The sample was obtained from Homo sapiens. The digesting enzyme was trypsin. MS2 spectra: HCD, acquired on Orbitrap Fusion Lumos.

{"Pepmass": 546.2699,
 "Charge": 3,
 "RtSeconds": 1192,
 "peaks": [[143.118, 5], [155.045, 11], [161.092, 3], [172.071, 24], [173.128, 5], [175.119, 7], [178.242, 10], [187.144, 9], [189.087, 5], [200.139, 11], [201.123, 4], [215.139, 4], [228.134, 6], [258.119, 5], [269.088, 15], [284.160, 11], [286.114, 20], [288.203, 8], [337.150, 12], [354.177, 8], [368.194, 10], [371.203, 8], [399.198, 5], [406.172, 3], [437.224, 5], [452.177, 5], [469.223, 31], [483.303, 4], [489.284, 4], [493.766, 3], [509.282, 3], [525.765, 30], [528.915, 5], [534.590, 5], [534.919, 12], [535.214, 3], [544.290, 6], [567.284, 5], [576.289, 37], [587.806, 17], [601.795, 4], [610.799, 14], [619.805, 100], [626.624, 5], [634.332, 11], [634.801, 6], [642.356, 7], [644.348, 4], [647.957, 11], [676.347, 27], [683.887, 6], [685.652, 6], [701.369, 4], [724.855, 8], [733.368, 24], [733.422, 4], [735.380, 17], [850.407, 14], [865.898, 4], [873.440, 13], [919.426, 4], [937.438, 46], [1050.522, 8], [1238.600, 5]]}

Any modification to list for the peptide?
Yes. To report: oxidation on M13.

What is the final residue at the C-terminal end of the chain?
Arginine (R).

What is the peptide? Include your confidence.
GNNLSTISDTSPM[Oxidation]KR [0.99]

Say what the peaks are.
{"y1": 175.119, "y5": 634.332, "y6": 735.380, "y6²⁺": 368.194, "y7": 850.407, "y8": 937.438, "y8²⁺": 469.223, "y9": 1050.522, "y9²⁺": 525.765, "y10²⁺": 576.289, "y11": 1238.600, "y11²⁺": 619.805, "y12²⁺": 676.347, "y13²⁺": 733.368, "b2": 172.071, "b3": 286.114, "b4": 399.198, "y4-CH4SO": 483.303, "y8-CH4SO": 873.440, "y8-H2O": 919.426, "y8-CH4SO²⁺": 437.224, "y9-CH4SO²⁺": 493.766, "y10-CH4SO²⁺": 544.290, "y10-H2O²⁺": 567.284, "y11-CH4SO²⁺": 587.806, "y11-H2O²⁺": 610.799, "y12-CH4SO²⁺": 644.348, "y13-CH4SO²⁺": 701.369, "y13-NH3²⁺": 724.855, "b2-NH3": 155.045, "b3-NH3": 269.088, "a3": 258.119, "a4": 371.203, "internal ST-CO": 161.092, "internal LS-CO": 173.128, "internal TI-CO": 187.144, "internal ST": 189.087, "internal NL-CO": 200.139, "internal LS": 201.123, "internal TI": 215.139, "internal NL": 228.134}

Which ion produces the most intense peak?
m/z 619.805, ion y11²⁺, the last 11 residues (STISDTSPMKR), charge 2+.

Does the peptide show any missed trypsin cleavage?
The missed-cleavage count is 1, with no cut after K14.

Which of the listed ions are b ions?
b2, b3 and b4.